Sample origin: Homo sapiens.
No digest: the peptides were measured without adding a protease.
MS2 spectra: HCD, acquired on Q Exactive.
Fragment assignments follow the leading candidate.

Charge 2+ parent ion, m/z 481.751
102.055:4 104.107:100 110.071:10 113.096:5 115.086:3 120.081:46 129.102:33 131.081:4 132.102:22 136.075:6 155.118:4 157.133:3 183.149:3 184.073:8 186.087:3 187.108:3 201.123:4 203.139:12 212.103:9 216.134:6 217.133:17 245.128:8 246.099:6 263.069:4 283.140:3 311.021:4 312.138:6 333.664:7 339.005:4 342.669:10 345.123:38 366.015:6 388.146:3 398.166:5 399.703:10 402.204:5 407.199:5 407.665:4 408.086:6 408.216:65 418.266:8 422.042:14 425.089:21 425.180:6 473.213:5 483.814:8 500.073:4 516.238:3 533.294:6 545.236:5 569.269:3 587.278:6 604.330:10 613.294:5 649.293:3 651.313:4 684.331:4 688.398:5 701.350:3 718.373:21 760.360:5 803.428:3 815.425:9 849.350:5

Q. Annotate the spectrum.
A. 132.102 y1 +L, 203.139 y2 +A, 418.266 y4 +SK, 533.294 y5 +D, 604.330 y6 +A, 718.373 y7 +N, 815.425 y8 +P, 408.216 y8^2, 245.128 b2 +FP, 545.236 b5 +NAD, 760.360 b7 +SK, 201.123 y4-NH3^2, 701.350 y7-NH3, 399.703 y8-NH3^2, 407.199 b8-H2O^2, 217.133 a2, 283.140 internal PNA, 388.146 internal NADS, 398.166 internal PNAD, 613.294 internal PNADSK, 120.081 imm F

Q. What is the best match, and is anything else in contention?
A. FPNADSKAL - high, 99%

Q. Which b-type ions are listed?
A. b2, b5 and b7.

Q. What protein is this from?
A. Mitogen-activated protein kinase 1 (MAPK1, P28482), residues 279 to 287.

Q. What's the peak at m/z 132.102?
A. The ion y1 gives the peak at m/z 132.102; it corresponds to the last residue (L), charge 1+.